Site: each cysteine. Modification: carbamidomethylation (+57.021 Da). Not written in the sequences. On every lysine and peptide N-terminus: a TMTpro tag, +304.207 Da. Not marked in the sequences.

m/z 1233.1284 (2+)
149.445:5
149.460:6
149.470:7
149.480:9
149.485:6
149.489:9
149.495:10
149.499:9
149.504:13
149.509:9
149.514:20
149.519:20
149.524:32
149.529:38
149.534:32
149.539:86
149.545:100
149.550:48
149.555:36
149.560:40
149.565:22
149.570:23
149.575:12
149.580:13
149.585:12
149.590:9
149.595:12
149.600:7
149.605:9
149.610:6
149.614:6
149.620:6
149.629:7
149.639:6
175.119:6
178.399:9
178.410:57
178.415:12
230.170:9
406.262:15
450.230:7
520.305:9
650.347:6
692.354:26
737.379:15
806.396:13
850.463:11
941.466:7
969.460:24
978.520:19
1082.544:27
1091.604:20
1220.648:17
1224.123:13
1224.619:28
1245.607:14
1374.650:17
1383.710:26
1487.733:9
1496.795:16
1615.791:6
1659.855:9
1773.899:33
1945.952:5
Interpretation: TNGDNYLYEIQLSSITSSR
How sure: secure
Calculated monoisotopic mass: 2464.2406 Da
Precursor mass error: +0.7 ppm
Intensity explained: 34%
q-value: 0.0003
From protein: Cation-independent mannose-6-phosphate receptor (IGF2R, P11717)
Residues: 2166-2184
Neutral mass: 2464.242 Da
Residues whose order the peaks leave open: G3-D4, S14-I15, T16-S18
Interpreted peaks: y(1) (175.119) | y(4) (450.230) | y(6) (650.347) | y(7) (737.379) | y(8) (850.463) | y(9) (978.520) | y(10) (1091.604) | y(11) (1220.648) | y(12) (1383.710) | y(13) (1496.795) | y(14) (1659.855) | y(15) (1773.899) | y(17) (1945.952) | b(1) (406.262) | b(2) (520.305) | b(4) (692.354) | b(5) (806.396) | b(6) (969.460) | b(7) (1082.544) | b(8) (1245.607) | b(9) (1374.650) | b(10) (1487.733) | b(11) (1615.791) | a(6) (941.466) | parent-H2O^2+ (1224.123) | parent-NH3^2+ (1224.619)

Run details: Species: Homo sapiens. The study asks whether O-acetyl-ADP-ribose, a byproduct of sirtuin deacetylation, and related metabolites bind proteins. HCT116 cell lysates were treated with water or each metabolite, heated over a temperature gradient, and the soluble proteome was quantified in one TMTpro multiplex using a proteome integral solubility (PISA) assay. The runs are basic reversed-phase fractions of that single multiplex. Sample details: strain: HCT116; material: cell lysate; extract: soluble fraction after 48-58 °C heat gradient; multiplexed treatments: water control, O-acetyl-ADP-ribose, ADP-ribose, nicotinamide, NAD, AMP (1 mM each). Protein digestion was performed with trypsin. Acquired on Orbitrap Fusion Lumos with HCD.